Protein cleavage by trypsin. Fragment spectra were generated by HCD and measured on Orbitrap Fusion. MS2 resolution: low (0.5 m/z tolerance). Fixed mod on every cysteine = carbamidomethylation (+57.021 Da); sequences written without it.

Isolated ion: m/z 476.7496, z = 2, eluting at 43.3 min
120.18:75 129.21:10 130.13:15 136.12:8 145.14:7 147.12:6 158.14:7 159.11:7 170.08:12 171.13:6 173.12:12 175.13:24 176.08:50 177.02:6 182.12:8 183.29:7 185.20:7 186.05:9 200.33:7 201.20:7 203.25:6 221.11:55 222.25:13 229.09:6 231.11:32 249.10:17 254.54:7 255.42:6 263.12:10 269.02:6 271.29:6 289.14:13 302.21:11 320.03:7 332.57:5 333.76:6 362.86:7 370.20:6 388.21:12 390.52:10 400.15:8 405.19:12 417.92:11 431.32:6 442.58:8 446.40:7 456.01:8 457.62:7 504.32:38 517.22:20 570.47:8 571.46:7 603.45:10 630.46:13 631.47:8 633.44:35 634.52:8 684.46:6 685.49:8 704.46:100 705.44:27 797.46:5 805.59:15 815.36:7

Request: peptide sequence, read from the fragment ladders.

With m/z 476.7496 and charge 2+, the precursor has a neutral mass of 951.485 Da.

Take water plus a proton (19.018) as the start and read the y series from the C-terminus:
y1 175.13: +156.11 = R
y3 405.19: +230.06 = possibly D + D, or E + T, or M + V
y4 504.32: +99.13 = V
y5 633.44: +129.12 = E
y6 704.46: +71.02 = A
y7 805.59: +101.13 = T
The last y ion falls 146.90 short of MH+, which corresponds to F

Beginning at a proton (1.007), read the b ions from the N-terminus:
b2 249.10: +248.09 = possibly F + T, or M(+15.99) + T
b3 320.03: +70.93 = A

From these steps alone: FTAEV[gap 230.06]R.

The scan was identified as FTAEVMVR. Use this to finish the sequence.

Gap 230.06 -> MV (230.109)
Calculated mass 951.485 Da; observed 951.485 Da.

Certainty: 0.99
Annotated peaks:
m/z 158.14: y1-NH3
m/z 175.13: y1
m/z 221.11: a2
m/z 231.11: b2-H2O
m/z 249.10: b2
m/z 302.21: b3-H2O
m/z 320.03: b3
m/z 388.21: y3-NH3
m/z 405.19: y3
m/z 431.32: b4-H2O
m/z 504.32: y4
m/z 633.44: y5
m/z 634.52: y5 13C
m/z 704.46: y6
m/z 705.44: y6 13C
m/z 805.59: y7